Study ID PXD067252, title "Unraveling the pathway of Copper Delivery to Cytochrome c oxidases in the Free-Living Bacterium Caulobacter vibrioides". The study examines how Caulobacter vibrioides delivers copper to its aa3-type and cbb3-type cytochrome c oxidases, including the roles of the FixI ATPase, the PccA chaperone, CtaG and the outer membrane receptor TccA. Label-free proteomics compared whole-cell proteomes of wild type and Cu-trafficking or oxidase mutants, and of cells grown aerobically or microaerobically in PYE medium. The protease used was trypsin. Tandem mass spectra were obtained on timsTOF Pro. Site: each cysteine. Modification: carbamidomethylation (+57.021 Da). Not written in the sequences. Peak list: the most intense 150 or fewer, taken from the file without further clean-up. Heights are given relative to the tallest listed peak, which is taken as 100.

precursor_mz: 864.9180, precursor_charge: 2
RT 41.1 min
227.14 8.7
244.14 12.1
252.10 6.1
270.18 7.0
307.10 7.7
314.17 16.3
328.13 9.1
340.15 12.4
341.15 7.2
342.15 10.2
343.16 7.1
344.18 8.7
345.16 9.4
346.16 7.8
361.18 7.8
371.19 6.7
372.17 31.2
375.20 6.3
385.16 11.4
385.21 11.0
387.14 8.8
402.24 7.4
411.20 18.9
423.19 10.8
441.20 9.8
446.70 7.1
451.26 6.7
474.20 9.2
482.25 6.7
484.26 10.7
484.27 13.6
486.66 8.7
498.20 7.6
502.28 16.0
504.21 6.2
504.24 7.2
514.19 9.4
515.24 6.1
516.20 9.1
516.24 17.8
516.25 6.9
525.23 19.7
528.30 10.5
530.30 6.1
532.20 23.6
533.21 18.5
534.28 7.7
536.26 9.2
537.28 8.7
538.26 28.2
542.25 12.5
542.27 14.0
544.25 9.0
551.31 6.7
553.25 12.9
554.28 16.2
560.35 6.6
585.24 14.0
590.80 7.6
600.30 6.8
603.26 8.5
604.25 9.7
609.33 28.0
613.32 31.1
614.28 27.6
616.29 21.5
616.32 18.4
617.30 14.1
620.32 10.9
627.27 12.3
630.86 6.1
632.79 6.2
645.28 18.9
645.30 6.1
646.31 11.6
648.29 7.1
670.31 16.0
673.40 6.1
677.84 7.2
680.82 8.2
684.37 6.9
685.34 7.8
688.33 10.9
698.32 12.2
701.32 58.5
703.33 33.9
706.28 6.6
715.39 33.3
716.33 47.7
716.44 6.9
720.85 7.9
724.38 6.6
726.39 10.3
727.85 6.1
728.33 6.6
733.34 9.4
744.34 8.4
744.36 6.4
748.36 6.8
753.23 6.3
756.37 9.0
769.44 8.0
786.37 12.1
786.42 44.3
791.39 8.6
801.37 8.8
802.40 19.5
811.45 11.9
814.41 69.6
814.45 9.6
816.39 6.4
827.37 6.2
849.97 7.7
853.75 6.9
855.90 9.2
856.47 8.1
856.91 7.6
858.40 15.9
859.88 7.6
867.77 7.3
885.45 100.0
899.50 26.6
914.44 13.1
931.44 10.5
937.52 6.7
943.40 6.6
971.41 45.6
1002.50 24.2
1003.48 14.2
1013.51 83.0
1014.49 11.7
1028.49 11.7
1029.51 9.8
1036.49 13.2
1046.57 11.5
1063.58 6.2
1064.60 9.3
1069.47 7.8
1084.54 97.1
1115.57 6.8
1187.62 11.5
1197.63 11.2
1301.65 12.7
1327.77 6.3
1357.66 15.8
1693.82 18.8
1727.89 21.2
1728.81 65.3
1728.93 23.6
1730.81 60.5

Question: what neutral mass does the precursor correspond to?
1727.821 Da, from (m/z − 1.00728) × 2.

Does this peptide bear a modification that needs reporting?
No, nothing to report.

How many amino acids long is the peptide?
14 residues in total.

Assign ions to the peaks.
* 344.18 = a3
* 345.16 = internal-CLA
* 372.17 = b3
* 375.20 = y3
* 474.20 = internal-ECLA
* 504.21 = a4
* 514.19 = b4-H2O
* 516.25 = internal-LECL
* 532.20 = b4
* 538.26 = y4
* 590.80 = y10-NH3 2+
* 617.30 = a5
* 645.28 = b5
* 670.31 = y11-H2O 2+
* 688.33 = a6
* 698.32 = b6-H2O
* 701.32 = y5
* 716.33 = b6
* 791.39 = y13-H2O 2+
* 814.41 = y6
* 827.37 = b7-NH3
* 855.90 = precursor-H2O 2+
* 885.45 = y7
* 1013.51 = y8
* 1028.49 = b9
* 1084.54 = y9
* 1197.63 = y10
* 1357.66 = y11
* 1728.81 = precursor

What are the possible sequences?
ELECLAQAIYYEAR (confidence 99%)
Another precursor seems to contribute: LAELDALAEVGDEAGVR (2+, m/z 864.44): b3 314.17, y4 402.24, b6 613.32, y6 646.31, y8 802.40, y9 931.44, y11 1115.57